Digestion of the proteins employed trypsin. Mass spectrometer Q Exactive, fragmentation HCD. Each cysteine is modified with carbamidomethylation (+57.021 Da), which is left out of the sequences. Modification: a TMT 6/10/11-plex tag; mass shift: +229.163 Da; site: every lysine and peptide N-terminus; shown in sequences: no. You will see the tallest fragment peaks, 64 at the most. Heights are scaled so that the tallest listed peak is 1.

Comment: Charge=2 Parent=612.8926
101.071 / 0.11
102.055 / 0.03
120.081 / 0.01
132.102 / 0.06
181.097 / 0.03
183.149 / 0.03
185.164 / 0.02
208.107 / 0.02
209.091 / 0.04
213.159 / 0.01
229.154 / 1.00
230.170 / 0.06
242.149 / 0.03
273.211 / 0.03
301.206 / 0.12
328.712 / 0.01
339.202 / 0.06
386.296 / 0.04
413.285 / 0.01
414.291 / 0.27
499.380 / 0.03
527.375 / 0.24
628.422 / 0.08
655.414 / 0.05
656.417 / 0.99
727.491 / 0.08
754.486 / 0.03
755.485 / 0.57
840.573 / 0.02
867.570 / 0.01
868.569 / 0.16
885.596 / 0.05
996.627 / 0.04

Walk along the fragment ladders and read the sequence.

The precursor has m/z 612.8926 and charge 2+, which gives a neutral mass of 1223.771 Da.

The b ladder begins at 1.007 (a proton) and is read from the N-terminus:
b1 301.206: +300.199 = A with the terminal +229.16
b2 414.291: +113.085 = L/I
b3 527.375: +113.084 = L/I
b4 656.417: +129.042 = E
b5 755.485: +99.068 = V
b6 868.569: +113.084 = L/I
b7 996.627: +128.058 = Q
What is left from the last b ion to MH+ less water: 210.14 = maybe L/I + P; order not shown

These singly charged ions give only part of the sequence: ALLEVLQ(210.14 Da). L stands for leucine or isoleucine, which have the same mass.

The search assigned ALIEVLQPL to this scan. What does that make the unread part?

PL weighs 210.137, for the gap of 210.14.
Whole peptide: calculated 1223.769 Da, measured 1223.771.

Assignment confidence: 99%
Interpreted peaks: 229.15 -> y2, 656.42 -> b4, 755.49 -> b5, 414.29 -> b2, 527.38 -> b3, 868.57 -> b6, 301.21 -> b1, 101.07 -> imm(Q), 628.42 -> a4, 727.49 -> a5, 132.10 -> y1, 230.17 -> tag ion, 339.20 -> y3-18, 386.30 -> a2, 996.63 -> b7, 102.06 -> imm(E), 499.38 -> a3, 242.15 -> internal LQ, 273.21 -> a1, 840.57 -> a6, 185.16 -> internal VL-28, 213.16 -> internal VL